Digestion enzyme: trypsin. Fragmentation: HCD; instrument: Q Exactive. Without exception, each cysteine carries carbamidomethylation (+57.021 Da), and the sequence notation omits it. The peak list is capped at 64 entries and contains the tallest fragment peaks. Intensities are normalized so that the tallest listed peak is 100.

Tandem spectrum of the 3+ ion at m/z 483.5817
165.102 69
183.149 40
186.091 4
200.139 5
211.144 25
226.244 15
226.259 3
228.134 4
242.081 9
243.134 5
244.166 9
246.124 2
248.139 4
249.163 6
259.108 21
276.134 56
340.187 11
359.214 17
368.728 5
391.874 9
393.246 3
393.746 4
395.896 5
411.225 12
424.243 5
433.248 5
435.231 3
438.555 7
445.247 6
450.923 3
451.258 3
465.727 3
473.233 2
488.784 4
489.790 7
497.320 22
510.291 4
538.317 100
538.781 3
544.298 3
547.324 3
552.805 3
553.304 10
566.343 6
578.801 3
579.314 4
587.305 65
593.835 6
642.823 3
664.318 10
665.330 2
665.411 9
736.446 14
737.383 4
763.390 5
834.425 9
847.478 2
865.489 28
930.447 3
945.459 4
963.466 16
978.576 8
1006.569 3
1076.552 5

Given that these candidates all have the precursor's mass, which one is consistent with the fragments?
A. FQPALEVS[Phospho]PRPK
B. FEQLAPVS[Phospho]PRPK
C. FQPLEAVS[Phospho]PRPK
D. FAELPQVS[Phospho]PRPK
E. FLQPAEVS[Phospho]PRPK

C

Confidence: very strong
Marked peaks: y2 244.166 | y4 497.320 | y4^2+ 249.163 | y5 664.318 | y6 763.390 | y7 834.425 | y8 963.466 | y9 1076.552 | y9^2+ 538.781 | y10^2+ 587.305 | y10^3+ 391.874 | b2 276.134 | y5-H3PO4 566.343 | y6-H3PO4 665.411 | y7-H3PO4 736.446 | y7-H3PO4^2+ 368.728 | y8-H3PO4 865.489 | y8-H2O 945.459 | y8-H3PO4^2+ 433.248 | y8-H2O^2+ 473.233 | y9-H3PO4 978.576 | y9-H3PO4^2+ 489.790 | y10-H3PO4^2+ 538.317 | y11-NH3^2+ 642.823 | b2-NH3 259.108 | a2 248.139 | p-H3PO4^3+ 450.923 | int. PL-CO 183.149 | int. PL 211.144 | int. LE 243.134 | int. PLE 340.187 | int. PLEA 411.225 | int. PLEAV 510.291 | p-H3PO4^3+ iso1 451.258